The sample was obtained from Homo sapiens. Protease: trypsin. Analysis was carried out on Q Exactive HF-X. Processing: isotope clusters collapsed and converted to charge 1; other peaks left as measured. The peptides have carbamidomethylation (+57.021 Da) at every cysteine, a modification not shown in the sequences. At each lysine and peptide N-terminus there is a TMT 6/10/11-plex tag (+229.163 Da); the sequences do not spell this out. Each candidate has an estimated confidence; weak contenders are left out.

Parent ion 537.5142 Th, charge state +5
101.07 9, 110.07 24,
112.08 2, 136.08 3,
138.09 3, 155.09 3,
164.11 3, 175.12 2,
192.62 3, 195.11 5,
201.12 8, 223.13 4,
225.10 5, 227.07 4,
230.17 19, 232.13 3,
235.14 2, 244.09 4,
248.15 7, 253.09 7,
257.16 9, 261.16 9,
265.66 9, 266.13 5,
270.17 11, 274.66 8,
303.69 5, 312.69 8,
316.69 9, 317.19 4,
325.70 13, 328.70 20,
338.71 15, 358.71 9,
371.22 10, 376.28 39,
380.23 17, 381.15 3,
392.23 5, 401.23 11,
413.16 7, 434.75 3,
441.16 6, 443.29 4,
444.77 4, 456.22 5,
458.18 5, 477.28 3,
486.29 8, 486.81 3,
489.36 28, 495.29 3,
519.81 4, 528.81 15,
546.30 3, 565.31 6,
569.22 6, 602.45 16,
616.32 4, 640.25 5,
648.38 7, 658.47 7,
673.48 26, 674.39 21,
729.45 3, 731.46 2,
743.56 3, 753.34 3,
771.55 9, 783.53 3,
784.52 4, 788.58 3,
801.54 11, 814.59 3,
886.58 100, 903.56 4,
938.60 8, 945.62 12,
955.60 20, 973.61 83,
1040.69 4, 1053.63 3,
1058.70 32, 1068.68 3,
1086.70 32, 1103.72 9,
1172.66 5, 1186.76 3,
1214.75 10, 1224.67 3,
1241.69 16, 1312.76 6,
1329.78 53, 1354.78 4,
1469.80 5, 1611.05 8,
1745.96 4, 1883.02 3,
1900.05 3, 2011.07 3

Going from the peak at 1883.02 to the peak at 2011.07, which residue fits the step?
The interval measures 128.05 and matches glutamine (Q), residue mass 128.06.

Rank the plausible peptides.
AKLDSLQDIGMDHQALLK - 0.99

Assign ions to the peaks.
mz,ion
101.07,imm Q
110.07,imm H
201.12,int(SL)
225.10,int(DH-CO)
230.17,intact tag
244.09,int(QD)
253.09,int(DH)
266.13,int(HQ)
376.28,y(1)
381.15,int(DHQ)
441.16,int(GMDH)
489.36,y(2)
602.45,y(3)
658.47,b(2)
673.48,y(4)
743.56,a(3)
771.55,b(3)
784.52,y(5)-NH3
801.54,y(5)
886.58,b(4)
938.60,y(6)
945.62,a(5)
955.60,b(5)-H2O
973.61,b(5)
1053.63,y(7)
1058.70,a(6)
1068.68,b(6)-H2O
1086.70,b(6)
1186.76,a(7)
1214.75,b(7)
1224.67,y(9)-NH3
1241.69,y(9)
1312.76,b(8)-NH3
1329.78,b(8)
1354.78,y(10)
1469.80,y(11)
1745.96,b(12)
1883.02,b(13)
2011.07,b(14)

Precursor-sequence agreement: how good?
A theoretical m/z of 537.5142 puts the error at 0.0 ppm.